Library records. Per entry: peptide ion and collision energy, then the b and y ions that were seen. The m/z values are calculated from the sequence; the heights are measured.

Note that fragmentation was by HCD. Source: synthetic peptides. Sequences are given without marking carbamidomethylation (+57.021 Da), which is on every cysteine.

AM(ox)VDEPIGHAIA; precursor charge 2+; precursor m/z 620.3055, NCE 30
203.14 4 y2
219.08 100 b2
318.15 21 b3
404.22 10 y8 2+
411.24 9 y4
433.18 10 b4
468.26 18 y5
483.72 13 b9 2+
519.24 18 b10 2+
562.22 7 b5
575.78 2 b11 2+
678.39 53 y7
807.44 16 y8
922.46 37 y9
966.43 4 b9
1021.53 56 y10
1037.47 5 b10

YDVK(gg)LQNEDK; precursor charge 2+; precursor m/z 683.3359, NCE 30
147.11 13 y1
262.14 24 y2
279.10 59 b2
378.17 10 b3
391.18 8 y3
494.76 18 y7 2+
505.23 31 y4
544.29 49 y8 2+
601.80 10 y9 2+
620.30 19 b4
633.28 37 y5
733.39 13 b5
746.37 100 y6
861.45 6 b6
988.51 67 y7
1087.57 28 y8
1104.53 4 b8
1202.60 16 y9
1219.56 3 b9

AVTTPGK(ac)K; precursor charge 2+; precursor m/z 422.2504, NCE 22
147.11 2 y1
171.11 45 b2
236.15 8 y4 2+
272.16 10 b3
286.67 4 y5 2+
317.22 1 y2
337.20 13 y6 2+
373.21 4 b4
374.24 3 y3
386.73 3 y7 2+
471.29 82 y4
527.28 1 b6
572.34 25 y5
673.39 100 y6

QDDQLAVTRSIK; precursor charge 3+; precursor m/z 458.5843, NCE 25
147.11 12 y1
244.09 12 b2
302.69 15 y5 2+
352.23 45 y6 2+
359.12 15 b3
387.75 100 y7 2+
444.29 70 y8 2+
487.18 5 b4
508.32 18 y9 2+
557.78 10 b10 2+
565.83 43 y10 2+
600.26 5 b5
604.38 18 y5
614.32 2 b11 2+
623.34 35 y11 2+
703.45 20 y6
774.48 15 y7

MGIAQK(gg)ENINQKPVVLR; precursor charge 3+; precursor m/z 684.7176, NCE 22
175.12 4 y1
189.07 13 b2
288.20 2 y2
302.15 26 b3
356.25 3 y6 2+
373.19 17 b4
420.28 2 y7 2+
477.30 14 y8 2+
501.25 10 b5
533.84 4 y9 2+
550.28 3 b9 2+
583.39 48 y5
655.38 30 y11 2+
671.33 8 b11 2+
711.49 7 y6
735.38 13 b12 2+
743.39 12 b6
776.45 55 y12 2+
839.55 4 y7
840.48 63 y13 2+
872.43 7 b7
876.00 100 y14 2+
932.54 5 y15 2+
939.52 3 b16 2+
953.59 4 y8
961.05 22 y16 2+
1099.56 6 b9
1213.60 3 b10

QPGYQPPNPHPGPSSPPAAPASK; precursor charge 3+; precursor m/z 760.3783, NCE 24
402.23 4 y4
446.20 7 b4
582.31 10 y13 2+
699.36 3 y15 2+
738.41 3 y8
804.91 6 y17 2+
853.44 100 y18 2+
917.47 4 y19 2+
939.45 1 b19 2+
1009.53 1 y11
1027.51 3 y21 2+
1163.61 6 y13

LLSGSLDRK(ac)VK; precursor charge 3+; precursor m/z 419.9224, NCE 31
147.11 21 y1
227.18 9 b2
246.18 5 y2
286.70 2 y4 2+
400.75 4 y6 2+
416.29 2 y3
444.27 11 y7 2+
472.78 21 y8 2+
516.30 100 y9 2+
572.39 8 y4
572.84 20 y10 2+
687.41 13 y5
800.50 8 y6
887.53 7 y7
944.55 9 y8
1031.58 7 y9

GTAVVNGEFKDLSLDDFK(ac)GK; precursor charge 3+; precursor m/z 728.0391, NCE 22
147.11 7 y1
159.08 4 b2
204.13 4 y2
329.18 16 b4
428.25 12 b5
432.73 5 y7 2+
521.31 4 y4
542.29 4 b6
559.78 6 b11 2+
616.32 4 b12 2+
636.34 13 y5
659.84 7 b13 2+
716.38 19 b14 2+
751.36 26 y6
820.91 23 y14 2+
864.45 22 y7
877.93 82 y15 2+
927.47 100 y16 2+
951.48 28 y8
977.00 39 y17 2+
1012.52 29 y18 2+
1118.55 6 b11

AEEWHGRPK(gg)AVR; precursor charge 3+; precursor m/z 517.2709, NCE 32
175.12 8 y1
201.09 29 b2
330.13 9 b3
342.71 4 y5 2+
420.76 2 y6 2+
433.70 3 b7 2+
449.27 63 y7 2+
517.80 94 y8 2+
603.29 2 b9 2+
610.84 66 y9 2+
653.27 2 b5
675.36 100 y10 2+
739.88 23 y11 2+

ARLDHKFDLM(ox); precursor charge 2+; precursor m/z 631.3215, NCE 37
166.05 77 y1
228.15 9 b2
279.14 18 y2
297.16 3 b5 2+
361.21 50 b6 2+
434.74 36 b7 2+
456.26 100 b4
492.26 64 b8 2+
541.23 3 y4
548.80 22 b9 2+
593.32 49 b5
669.33 5 y5
721.41 27 b6
868.48 8 b7
983.51 31 b8